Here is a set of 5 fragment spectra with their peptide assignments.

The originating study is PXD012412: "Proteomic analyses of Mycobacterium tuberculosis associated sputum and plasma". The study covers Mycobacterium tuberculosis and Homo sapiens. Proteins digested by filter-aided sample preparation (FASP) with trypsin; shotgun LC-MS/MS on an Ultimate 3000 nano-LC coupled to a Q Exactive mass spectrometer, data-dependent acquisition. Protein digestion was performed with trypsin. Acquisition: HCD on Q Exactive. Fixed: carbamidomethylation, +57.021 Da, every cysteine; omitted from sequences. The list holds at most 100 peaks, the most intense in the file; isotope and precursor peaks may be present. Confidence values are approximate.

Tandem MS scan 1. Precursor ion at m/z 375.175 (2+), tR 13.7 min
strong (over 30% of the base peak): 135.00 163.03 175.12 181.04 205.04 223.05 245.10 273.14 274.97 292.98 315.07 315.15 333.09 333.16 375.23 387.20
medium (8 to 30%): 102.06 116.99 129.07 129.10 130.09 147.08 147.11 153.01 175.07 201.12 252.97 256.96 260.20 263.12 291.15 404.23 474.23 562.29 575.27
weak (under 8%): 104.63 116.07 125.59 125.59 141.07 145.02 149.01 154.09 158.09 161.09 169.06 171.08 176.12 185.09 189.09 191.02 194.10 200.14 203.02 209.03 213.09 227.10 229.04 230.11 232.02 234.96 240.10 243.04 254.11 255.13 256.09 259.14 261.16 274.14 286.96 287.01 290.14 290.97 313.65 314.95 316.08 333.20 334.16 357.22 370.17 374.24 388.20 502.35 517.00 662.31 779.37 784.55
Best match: SSTSPDR [0.90]
Molecular formula: C28H48N10O14 | Matched intensity: 13% | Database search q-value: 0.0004 | Taxon: Homo sapiens | Stretches of unproven order: none
Fragment matches: y1 +R 175.12; y2 +D 290.14; y3 +P 387.20; y4 +S 474.23; y5 +T 575.27; y6 +S 662.31; b2 +SS 175.07; y1-NH3 158.09; y3-NH3 370.17; a2 147.08; y1 isotope 176.12; y3 isotope 388.20

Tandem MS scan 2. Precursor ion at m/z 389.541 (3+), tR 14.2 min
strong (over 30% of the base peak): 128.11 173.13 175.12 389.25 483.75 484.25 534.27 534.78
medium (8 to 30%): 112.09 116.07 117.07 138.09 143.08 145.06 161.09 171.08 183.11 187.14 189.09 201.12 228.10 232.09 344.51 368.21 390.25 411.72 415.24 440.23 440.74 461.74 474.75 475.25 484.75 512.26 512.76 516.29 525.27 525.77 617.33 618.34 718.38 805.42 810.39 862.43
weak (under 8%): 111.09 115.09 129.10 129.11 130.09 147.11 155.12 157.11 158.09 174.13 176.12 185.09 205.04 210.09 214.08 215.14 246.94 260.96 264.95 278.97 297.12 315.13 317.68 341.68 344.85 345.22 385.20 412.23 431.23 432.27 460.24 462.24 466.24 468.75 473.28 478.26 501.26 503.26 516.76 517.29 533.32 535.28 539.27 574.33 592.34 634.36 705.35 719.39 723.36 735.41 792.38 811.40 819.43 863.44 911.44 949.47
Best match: VTSGSTTTTRR [0.99]
Molecular formula: C45H83N17O19 | Matched intensity: 66% | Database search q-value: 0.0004 | Taxon: Homo sapiens | Stretches of unproven order: T9-R10
Fragment matches: y1 +R 175.12; y3 +TR 432.27; y4 +T 533.32; y5 +T 634.36; y5^2+ 317.68; y6 +T 735.41; y6^2+ 368.21; y7^2+ +S 411.72; y8^2+ +G 440.23; y9^2+ +S 483.75; y10^2+ +T 534.27; b2 +VT 201.12; y1-H2O 157.11; y1-NH3 158.09; y3-NH3 415.24; y4-NH3 516.29; y5-NH3 617.33; y6-NH3 718.38; y7-NH3 805.42; y8-NH3 862.43; y8-H2O^2+ 431.23; y9-NH3 949.47; y9-H2O^2+ 474.75; y10-H2O^2+ 525.27; b2-H2O 183.11; a2 173.13; int(SG-CO) 117.07; int(SG) 145.06; int(TS-CO) 161.09; int(TS-H2O) 171.08; int(TS) 189.09; int(SGS-H2O) 214.08; int(SGS) 232.09; imm(R-NH3) 112.09; a2 isotope 174.13; y1 isotope 176.12; y7^2+ isotope 412.23; y8^2+ isotope 440.74; y9-H2O^2+ isotope 475.25; y9^2+ isotope 484.25; y9^2+ 2nd isotope 484.75; y10-H2O^2+ isotope 525.77; y10^2+ isotope 534.78; y10^2+ 2nd isotope 535.28; y5-NH3 isotope 618.34; y6-NH3 isotope 719.39; y8-NH3 isotope 863.44

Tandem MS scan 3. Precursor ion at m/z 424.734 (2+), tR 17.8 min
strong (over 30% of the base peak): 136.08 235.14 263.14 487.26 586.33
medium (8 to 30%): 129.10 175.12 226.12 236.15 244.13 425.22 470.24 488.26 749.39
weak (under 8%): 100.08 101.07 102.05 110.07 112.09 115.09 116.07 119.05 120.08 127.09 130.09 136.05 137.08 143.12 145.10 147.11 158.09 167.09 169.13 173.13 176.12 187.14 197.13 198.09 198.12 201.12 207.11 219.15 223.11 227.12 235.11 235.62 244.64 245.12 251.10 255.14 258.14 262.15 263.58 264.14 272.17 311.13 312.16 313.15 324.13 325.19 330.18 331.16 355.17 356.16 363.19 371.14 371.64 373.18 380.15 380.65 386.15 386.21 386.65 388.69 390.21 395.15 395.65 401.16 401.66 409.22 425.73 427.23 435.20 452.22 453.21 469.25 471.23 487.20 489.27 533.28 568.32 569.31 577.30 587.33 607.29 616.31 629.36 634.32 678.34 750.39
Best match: VYVPQSR [0.99]
Molecular formula: C38H61N11O11 | Matched intensity: 80% | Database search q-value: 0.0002 | Stretches of unproven order: none
Fragment matches: y1 +R 175.12; y2 +S 262.15; y3 +Q 390.21; y4 +P 487.26; y4^2+ 244.13; y5 +V 586.33; y6 +Y 749.39; b2 +VY 263.14; y1-NH3 158.09; y2-NH3 245.12; y3-NH3 373.18; y4-H2O 469.25; y4-NH3 470.24; y4-NH3^2+ 235.62; y5-H2O 568.32; b5-H2O 569.31; a2 235.14; int(VP-CO) 169.13; int(VP) 197.13; int(PQ-CO) 198.12; int(PQ) 226.12; int(PQS) 313.15; int(VPQ) 325.19; imm(Q) 101.07; imm(R-NH3) 112.09; imm(Y) 136.08; imm(Y) isotope 137.08; y1 isotope 176.12; int(PQ) isotope 227.12; a2 isotope 236.15; y4^2+ isotope 244.64; b2 isotope 264.14; y4-NH3 isotope 471.23; y4 isotope 488.26; y4 2nd isotope 489.27; y5 isotope 587.33; y6 isotope 750.39

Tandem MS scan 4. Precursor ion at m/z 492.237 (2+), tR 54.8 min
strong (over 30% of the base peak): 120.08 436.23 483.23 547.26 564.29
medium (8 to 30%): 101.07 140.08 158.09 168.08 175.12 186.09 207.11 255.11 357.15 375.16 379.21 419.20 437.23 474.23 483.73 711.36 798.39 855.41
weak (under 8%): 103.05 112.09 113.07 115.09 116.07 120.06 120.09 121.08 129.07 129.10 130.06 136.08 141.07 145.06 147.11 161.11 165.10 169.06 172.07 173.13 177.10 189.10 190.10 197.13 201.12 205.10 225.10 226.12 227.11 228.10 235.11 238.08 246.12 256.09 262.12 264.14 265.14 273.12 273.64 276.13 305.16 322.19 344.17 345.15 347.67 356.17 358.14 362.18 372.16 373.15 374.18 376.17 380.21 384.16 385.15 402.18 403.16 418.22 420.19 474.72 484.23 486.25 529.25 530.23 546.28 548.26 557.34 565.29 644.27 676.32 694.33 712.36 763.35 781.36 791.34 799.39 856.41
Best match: QGSFQGGFR [0.99]
Molecular formula: C43H62N14O13 | Matched intensity: 80% | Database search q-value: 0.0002 | Stretches of unproven order: none
Fragment matches: y1 +R 175.12; y2 +F 322.19; y3 +G 379.21; y4 +G 436.23; y5 +Q 564.29; y6 +F 711.36; y7 +S 798.39; y8 +G 855.41; b2 +QG 186.09; b3 +S 273.12; b4 +F 420.19; y2-NH3 305.16; y3-NH3 362.18; y4-H2O 418.22; y4-NH3 419.20; y5-NH3 547.26; y6-NH3 694.33; y6-NH3^2+ 347.67; y7-NH3 781.36; b2-H2O 168.08; b2-NH3 169.06; b3-H2O 255.11; b3-NH3 256.09; b4-H2O 402.18; b4-NH3 403.16; b5-H2O 530.23; b7-H2O 644.27; b8-H2O 791.34; a1 101.07; a2 158.09; precursor-H2O^2+ 483.23; int(GS) 145.06; int(GF-CO) 177.10; int(GF) 205.10; int(SF-CO) 207.11; int(SF) 235.11; int(GGF) 262.12; int(FQ) 276.13; imm(R-NH3) 112.09; imm(F) 120.08; imm(F) isotope 121.08; y3 isotope 380.21; y4 isotope 437.23; precursor-H2O^2+ isotope 483.73; precursor-H2O^2+ 2nd isotope 484.23; y5-NH3 isotope 548.26; y5 isotope 565.29; y6 isotope 712.36; y7 isotope 799.39; y8 isotope 856.41

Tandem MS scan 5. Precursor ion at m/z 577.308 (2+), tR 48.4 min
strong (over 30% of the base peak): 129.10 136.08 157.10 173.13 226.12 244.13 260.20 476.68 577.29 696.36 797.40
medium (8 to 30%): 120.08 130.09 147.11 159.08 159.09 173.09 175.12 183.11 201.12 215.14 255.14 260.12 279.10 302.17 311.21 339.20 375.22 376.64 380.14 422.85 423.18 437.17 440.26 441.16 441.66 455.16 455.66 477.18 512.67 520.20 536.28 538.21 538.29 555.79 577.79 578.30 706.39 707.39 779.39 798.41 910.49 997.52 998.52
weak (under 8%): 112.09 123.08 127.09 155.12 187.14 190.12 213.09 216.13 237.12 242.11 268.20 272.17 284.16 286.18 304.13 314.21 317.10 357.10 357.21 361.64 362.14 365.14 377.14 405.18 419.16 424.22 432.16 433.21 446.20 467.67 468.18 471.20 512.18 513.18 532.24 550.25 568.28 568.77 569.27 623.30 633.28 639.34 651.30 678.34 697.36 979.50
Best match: KDITKEEYK [0.90]
Molecular formula: C51H84N12O18 | Matched intensity: 29% | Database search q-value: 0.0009 | Stretches of unproven order: K1-D2, K5-Y8
Fragment matches: y1 +K 147.11; y5 696.36; y6 +T 797.40; y7 +I 910.49; b2 +KD 244.13; b3 +I 357.21; y1-H2O 129.10; y1-NH3 130.09; y4-H2O 550.25; y5-H2O 678.34; y6-H2O 779.39; b2-H2O 226.12; b3-H2O 339.20; a2 216.13; imm(Y) 136.08; y5 isotope 697.36; y6 isotope 798.41